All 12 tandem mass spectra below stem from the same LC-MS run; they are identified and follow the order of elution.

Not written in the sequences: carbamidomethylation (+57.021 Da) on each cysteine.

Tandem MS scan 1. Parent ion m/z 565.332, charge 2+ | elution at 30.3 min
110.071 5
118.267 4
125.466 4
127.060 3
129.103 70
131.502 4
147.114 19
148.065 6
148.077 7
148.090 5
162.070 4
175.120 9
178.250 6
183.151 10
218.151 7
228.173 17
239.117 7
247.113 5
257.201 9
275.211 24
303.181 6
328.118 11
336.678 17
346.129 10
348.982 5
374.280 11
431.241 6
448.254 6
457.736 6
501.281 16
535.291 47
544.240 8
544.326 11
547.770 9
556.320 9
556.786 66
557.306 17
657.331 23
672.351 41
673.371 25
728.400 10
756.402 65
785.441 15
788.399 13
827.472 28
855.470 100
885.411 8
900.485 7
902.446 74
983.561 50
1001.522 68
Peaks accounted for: 147.114 is y1 +K | 275.211 is y2 +K | 374.280 is y3 +V | 544.240 is b4 | 657.331 is b5 +I | 756.402 is b6 +V | 855.470 is b7 +V | 983.561 is b8 +K | 129.103 is y1-H2O | 257.201 is y2-H2O | 728.400 is a6 | 827.472 is a7 | 556.320 is prec-H2O 2+
Best candidate: REEEIVVKK (secure, 99%)
Elemental formula: C49H88N14O16 | Backbone bonds with an ion: 5 of 8 | Observed mass: 1128.649 Da
Probable co-eluting peptide: ESELHSVSSR (2+), giving 175.120 is y1 | 346.129 is b3 | 448.254 is y4 | 535.291 is y5 | 672.351 is y6

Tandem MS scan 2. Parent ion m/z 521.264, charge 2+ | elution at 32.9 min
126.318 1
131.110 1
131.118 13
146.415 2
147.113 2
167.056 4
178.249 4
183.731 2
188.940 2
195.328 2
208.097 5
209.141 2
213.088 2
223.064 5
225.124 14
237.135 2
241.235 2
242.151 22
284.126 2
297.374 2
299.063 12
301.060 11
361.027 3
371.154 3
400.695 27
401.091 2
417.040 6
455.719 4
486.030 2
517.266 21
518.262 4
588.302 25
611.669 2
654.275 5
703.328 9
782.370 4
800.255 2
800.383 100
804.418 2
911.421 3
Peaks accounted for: 147.113 is y1 +K | 517.266 is y5 | 588.302 is y6 +A | 703.328 is y7 +D | 800.383 is y8 +P | 400.695 is y8 2+ | 242.151 is b2 +LQ | 782.370 is y8-H2O | 911.421 is y9-NH3 | 455.719 is y9-H2O 2+ | 225.124 is b2-NH3 | 213.088 is int(PD) | 284.126 is int(PDA)
Best candidate: LQPDAPSGEK (secure, 99%)
Elemental formula: C44H72N12O17 | Backbone bonds with an ion: 5 of 9 | Source protein: CSD domain-containing protein (cey-4, G5EDV3) | Observed mass: 1040.513 Da

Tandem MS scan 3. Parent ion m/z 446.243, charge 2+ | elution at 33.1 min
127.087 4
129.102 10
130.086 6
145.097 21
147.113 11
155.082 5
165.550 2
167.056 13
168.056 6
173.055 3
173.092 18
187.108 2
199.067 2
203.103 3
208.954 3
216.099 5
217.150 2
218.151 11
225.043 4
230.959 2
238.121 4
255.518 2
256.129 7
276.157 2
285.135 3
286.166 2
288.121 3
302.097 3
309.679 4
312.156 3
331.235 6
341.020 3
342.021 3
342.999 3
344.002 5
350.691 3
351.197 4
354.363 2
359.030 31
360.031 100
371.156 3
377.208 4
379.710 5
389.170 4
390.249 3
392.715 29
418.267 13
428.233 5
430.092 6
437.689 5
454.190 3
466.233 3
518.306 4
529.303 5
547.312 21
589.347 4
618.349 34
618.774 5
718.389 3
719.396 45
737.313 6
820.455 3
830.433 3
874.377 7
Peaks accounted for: 147.113 is y1 +K | 218.151 is y2 +A | 331.235 is y3 +L | 418.267 is y4 +S | 547.312 is y5 +E | 618.349 is y6 +A | 309.679 is y6 2+ | 719.396 is y7 +T | 173.092 is b2 +AT | 129.102 is y1-H2O | 130.086 is y1-NH3 | 529.303 is y5-H2O | 351.197 is y7-H2O 2+ | 155.082 is b2-H2O | 256.129 is b3-H2O | 145.097 is a2 | 288.121 is int(AES) | 389.170 is int(TAES)
Best candidate: ATTAESLAK (secure, 99%)
Elemental formula: C37H66N10O15 | Backbone bonds with an ion: 7 of 8 | Source protein: 3-ketoacyl-CoA thiolase, mitochondrial (acaa-2, O45552) | Observed mass: 890.471 Da

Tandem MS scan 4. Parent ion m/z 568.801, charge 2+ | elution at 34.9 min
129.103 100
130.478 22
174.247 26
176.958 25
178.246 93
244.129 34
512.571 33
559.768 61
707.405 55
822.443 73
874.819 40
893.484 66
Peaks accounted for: 707.405 is y6 | 822.443 is y7 +D | 893.484 is y8 +A | 244.129 is b2 +DK | 129.103 is y1-H2O
Best candidate: DKADVDAFKK (probable, 90%)
Elemental formula: C50H81N13O17 | Backbone bonds with an ion: 3 of 9 | Source protein: Translationally-controlled tumor protein homolog (tct-1, Q93573) | Observed mass: 1135.587 Da

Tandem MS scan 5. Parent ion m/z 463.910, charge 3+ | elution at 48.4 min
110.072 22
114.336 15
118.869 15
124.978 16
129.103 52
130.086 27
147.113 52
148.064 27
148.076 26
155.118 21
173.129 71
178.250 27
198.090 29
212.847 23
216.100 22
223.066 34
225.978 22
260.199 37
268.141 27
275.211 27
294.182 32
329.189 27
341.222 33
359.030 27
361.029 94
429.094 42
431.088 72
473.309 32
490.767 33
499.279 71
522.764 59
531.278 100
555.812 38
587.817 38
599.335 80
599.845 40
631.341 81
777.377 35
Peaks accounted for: 147.113 is y1 +K | 777.377 is y7 | 531.278 is y9 2+ +QR | 587.817 is y10 2+ +I | 631.341 is y11 2+ +S | 216.100 is b3 +GAS | 329.189 is b4 +I | 129.103 is y1-H2O | 130.086 is y1-NH3 | 499.279 is y9-CH4SO 2+ | 522.764 is y9-NH3 2+ | 599.335 is y11-CH4SO 2+ | 198.090 is b3-H2O
Best candidate: GASIQRPGM(ox)LTDK (probable, 90%)
Elemental formula: C57H100N18O20S | Backbone bonds with an ion: 5 of 12 | Source protein: Cytochrome c domain-containing protein (cyc-1, Q18853) | Observed mass: 1388.708 Da

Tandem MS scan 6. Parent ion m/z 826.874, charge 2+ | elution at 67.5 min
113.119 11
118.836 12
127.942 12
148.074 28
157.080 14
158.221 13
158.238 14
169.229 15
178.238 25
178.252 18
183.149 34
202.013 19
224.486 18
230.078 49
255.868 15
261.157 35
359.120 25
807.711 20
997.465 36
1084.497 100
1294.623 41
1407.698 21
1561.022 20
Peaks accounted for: 261.157 is y2 +NK | 997.465 is y10 | 1084.497 is y11 +S | 1294.623 is y13 +PI | 230.078 is b2 +DN | 359.120 is b3 +E
Best candidate: DNEPISSGGSYAVDNK (probable, 90%)
Elemental formula: C68H105N19O29 | Backbone bonds with an ion: 5 of 15 | Source protein: Kettin homolog (ketn-1, V6CLP5) | Observed mass: 1651.733 Da

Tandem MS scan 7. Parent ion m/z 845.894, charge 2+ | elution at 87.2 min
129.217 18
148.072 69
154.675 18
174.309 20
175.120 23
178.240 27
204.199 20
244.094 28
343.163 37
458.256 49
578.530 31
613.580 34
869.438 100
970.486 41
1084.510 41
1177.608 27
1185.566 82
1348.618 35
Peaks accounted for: 175.120 is y1 +R | 458.256 is y3 +PW | 869.438 is y7 | 970.486 is y8 +T | 1084.510 is y9 +N | 1185.566 is y10 +T | 1348.618 is y11 +Y | 343.163 is b3 +VNE | 244.094 is int(NE)
Best candidate: VNEYTNTPNEAPWR (secure, 99%)
Elemental formula: C74H107N21O25 | Backbone bonds with an ion: 7 of 13 | Source protein: Multidrug resistance protein mrp-7 (mrp-7, Q9U2G5) | Observed mass: 1689.773 Da

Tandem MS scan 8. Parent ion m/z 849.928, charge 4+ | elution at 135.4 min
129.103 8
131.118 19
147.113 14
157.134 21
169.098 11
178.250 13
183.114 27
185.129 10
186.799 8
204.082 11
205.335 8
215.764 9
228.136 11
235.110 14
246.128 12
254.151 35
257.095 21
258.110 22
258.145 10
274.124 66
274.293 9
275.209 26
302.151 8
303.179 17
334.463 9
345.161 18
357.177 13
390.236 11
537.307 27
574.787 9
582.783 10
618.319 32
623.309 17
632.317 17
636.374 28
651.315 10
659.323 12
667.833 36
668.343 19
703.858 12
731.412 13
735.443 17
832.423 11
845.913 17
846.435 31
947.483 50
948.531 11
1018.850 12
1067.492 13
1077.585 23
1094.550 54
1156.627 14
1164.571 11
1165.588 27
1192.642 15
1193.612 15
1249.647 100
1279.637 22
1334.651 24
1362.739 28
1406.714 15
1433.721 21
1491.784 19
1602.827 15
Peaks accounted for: 147.113 is y1 +K | 275.209 is y2 +K | 390.236 is y3 +D | 537.307 is y4 +F | 636.374 is y5 +V | 735.443 is y6 +V | 1249.647 is y11 | 1362.739 is y12 +I | 1491.784 is y13 +E | 1279.637 is y23 2+ | 274.124 is b2 +IC | 345.161 is b3 +A | 129.103 is y1-H2O | 1433.721 is y26-H2O 2+ | 246.128 is a2 | 169.098 is int(AP) | 228.136 is int(NL) | 258.110 is int(QE) | 258.145 is int(SVA) | 357.177 is int(VQE)
Best candidate: ICAPAVNLLGHCDSVAVQEIGDENVVVFDKK (probable, 90%)
Elemental formula: C147H238N40O48S2 | Backbone bonds with an ion: 12 of 30 | Source protein: T-complex protein 1 subunit theta (cct-8, Q9N358) | Observed mass: 3395.683 Da

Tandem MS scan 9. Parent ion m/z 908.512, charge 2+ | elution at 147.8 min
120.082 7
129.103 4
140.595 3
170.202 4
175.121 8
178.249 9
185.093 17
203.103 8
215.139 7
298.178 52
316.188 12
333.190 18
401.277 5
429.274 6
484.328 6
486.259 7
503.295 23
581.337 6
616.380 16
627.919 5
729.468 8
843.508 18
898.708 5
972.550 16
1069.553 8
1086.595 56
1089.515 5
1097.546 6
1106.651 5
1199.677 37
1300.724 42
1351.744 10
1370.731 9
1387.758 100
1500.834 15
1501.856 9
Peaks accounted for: 175.121 is y1 +R | 333.190 is y3 +SA | 503.295 is y5 +GL | 616.380 is y6 +L | 729.468 is y7 +I | 843.508 is y8 +N | 972.550 is y9 +E | 1086.595 is y10 +N | 1199.677 is y11 +L | 1300.724 is y12 +T | 1387.758 is y13 +S | 1500.834 is y14 +I | 203.103 is b2 +TT | 316.188 is b3 +L | 429.274 is b4 +I | 185.093 is b2-H2O | 298.178 is b3-H2O | 1069.553 is b10-H2O | 401.277 is a4 | 215.139 is int(TL)
Best candidate: TTLISTLNENILGLSAR (secure, 99%)
Elemental formula: C78H138N22O27 | Backbone bonds with an ion: 13 of 16 | Source protein: Vacuolar H ATPase (vha-20, Q9XTY9) | Observed mass: 1815.009 Da

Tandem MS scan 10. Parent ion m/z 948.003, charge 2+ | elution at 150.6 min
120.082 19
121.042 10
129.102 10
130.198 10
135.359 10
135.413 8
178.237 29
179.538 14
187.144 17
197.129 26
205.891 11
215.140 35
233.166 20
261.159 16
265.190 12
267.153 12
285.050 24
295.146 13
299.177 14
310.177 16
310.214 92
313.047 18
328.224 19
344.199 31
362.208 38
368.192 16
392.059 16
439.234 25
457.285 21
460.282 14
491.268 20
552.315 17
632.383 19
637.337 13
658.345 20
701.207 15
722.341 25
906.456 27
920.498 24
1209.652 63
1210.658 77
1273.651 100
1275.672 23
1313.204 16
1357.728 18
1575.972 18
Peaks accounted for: 460.282 is y4 | 722.341 is y6 +M(ox)D | 906.456 is y8 +AI | 1273.651 is y12 | 215.140 is b2 +LT | 328.224 is b3 +L | 129.102 is y1-H2O | 658.345 is y6-CH4SO | 1209.652 is y12-CH4SO | 197.129 is b2-H2O | 310.214 is b3-H2O | 457.285 is b4-H2O | 187.144 is a2 | 344.199 is int(TLF-H2O) | 362.208 is int(TLF) | 368.192 is int(PGNV) | 439.234 is int(PGNVA) | 552.315 is int(PGNVAI) | 120.082 is immonium F | 1210.658 is y12-CH4SO isotope
Best candidate: LTLFFPGNVAIM(ox)DEALK (probable, 90%)
Elemental formula: C88H139N19O25S | Backbone bonds with an ion: 6 of 16 | Source protein: RRM domain-containing protein (hrpu-2, G4SPY0) | Observed mass: 1893.991 Da

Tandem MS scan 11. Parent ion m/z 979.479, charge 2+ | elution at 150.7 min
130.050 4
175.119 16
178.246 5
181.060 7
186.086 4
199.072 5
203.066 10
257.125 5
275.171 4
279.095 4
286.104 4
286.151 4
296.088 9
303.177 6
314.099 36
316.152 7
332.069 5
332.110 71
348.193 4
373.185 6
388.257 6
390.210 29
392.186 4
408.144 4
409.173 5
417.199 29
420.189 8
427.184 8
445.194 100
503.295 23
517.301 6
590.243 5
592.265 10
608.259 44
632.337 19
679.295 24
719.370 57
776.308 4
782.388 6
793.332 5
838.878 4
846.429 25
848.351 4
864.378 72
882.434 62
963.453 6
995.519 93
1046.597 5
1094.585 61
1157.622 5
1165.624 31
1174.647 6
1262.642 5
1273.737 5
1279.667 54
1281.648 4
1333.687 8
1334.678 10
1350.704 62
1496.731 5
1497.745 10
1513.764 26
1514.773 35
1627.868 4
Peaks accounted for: 175.119 is y1 +R | 303.177 is y2 +Q | 390.210 is y3 +S | 503.295 is y4 +I | 632.337 is y5 +E | 719.370 is y6 +S | 882.434 is y7 +Y | 995.519 is y8 +L | 1094.585 is y9 +V | 1165.624 is y10 +A | 1279.667 is y11 +N | 1350.704 is y12 +A | 1513.764 is y13 +Y | 130.050 is b1 +(ac)-S | 332.110 is b3 +SD | 445.194 is b4 +L | 608.259 is b5 +Y | 679.295 is b6 +A | 793.332 is b7 +N | 864.378 is b8 +A | 963.453 is b9 +V | 286.151 is y2-NH3 | 373.185 is y3-NH3 | 1262.642 is y11-NH3 | 1333.687 is y12-NH3 | 1496.731 is y13-NH3 | 199.072 is b2-H2O | 314.099 is b3-H2O | 427.184 is b4-H2O | 590.243 is b5-H2O | 776.308 is b7-NH3 | 417.199 is a4 | 186.086 is int(AN) | 203.066 is int(SD) | 257.125 is int(ANA) | 316.152 is int(SDL) | 348.193 is int(LYA) | 420.189 is int(YANA) | 1514.773 is y13 isotope
Best candidate: (ac)-SSDLYANAVLYSEISQR (secure, 99%)
Elemental formula: C85H132N22O31 | Backbone bonds with an ion: 15 of 16 | Source protein: Nucleolar protein dao-5 (dao-5, Q9XVS4) | Observed mass: 1956.943 Da

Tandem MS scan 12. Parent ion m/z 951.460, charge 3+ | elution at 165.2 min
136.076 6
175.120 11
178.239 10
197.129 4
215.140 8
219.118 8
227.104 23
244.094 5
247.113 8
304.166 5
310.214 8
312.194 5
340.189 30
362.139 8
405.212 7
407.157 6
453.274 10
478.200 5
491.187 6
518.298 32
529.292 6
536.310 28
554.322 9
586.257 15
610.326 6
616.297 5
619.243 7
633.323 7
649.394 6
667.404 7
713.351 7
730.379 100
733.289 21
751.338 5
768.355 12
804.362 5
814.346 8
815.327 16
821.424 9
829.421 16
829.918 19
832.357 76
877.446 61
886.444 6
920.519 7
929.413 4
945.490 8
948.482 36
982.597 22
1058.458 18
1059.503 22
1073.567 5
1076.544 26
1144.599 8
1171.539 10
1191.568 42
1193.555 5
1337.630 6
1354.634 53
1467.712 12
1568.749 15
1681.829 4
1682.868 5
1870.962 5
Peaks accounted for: 175.120 is y1 +R | 304.166 is y2 +E | 405.212 is y3 +T | 518.298 is y4 +L | 633.323 is y5 +D | 730.379 is y6 +P | 877.446 is y7 +F | 948.482 is y8 +A | 1076.544 is y9 +Q | 1191.568 is y10 +D | 1354.634 is y11 +Y | 1467.712 is y12 +L | 1568.749 is y13 +T | 1681.829 is y14 +L | 247.113 is b2 +M(ox)V | 362.139 is b3 +D | 491.187 is b4 +E | 619.243 is b5 +Q | 733.289 is b6 +N | 832.357 is b7 +V | 929.413 is b8 +P | 1058.458 is b9 +E | 1171.539 is b10 +I | 616.297 is y5-NH3 | 713.351 is y6-NH3 | 1059.503 is y9-NH3 | 1337.630 is y11-NH3 | 768.355 is b7-CH4SO | 814.346 is b7-H2O | 815.327 is b7-NH3 | 219.118 is a2 | 804.362 is a7 | 197.129 is int(VP) | 215.140 is int(LT) | 227.104 is int(PE) | 244.094 is int(DQ) | 340.189 is int(PEI) | 407.157 is int(YDQ) | 453.274 is int(PEIL) | 554.322 is int(PEILT) | 667.404 is int(PEILTL) | 136.076 is immonium Y
Best candidate: M(ox)VDEQNVPEILTLYDQAFPDLTER (secure, 99%)
Elemental formula: C125H194N30O44S | Backbone bonds with an ion: 22 of 23 | Source protein: Eukaryotic translation initiation factor 3 subunit L (eif-3.L, Q95QW0) | Observed mass: 2851.358 Da

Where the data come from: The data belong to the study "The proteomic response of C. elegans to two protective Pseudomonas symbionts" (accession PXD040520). The biological source of the sample is Caenorhabditis elegans. About 1,500 worms per replicate were lysed with SDS/guanidinium buffer, sonicated with glass beads, reduced, alkylated and digested by SP3. Label-free DDA HCD nanoLC-MS/MS used a 2 h gradient on a 50 cm C18 column with an Orbitrap Fusion Lumos. Recorded for this sample: material: whole body; genotype: wild type; treatment: Pseudomonas lurida MYb11; time: 12 h post L4 (young adult); medium: peptone-free medium plates. The digestion used trypsin. Instrument and fragmentation method: Orbitrap Fusion Lumos, HCD.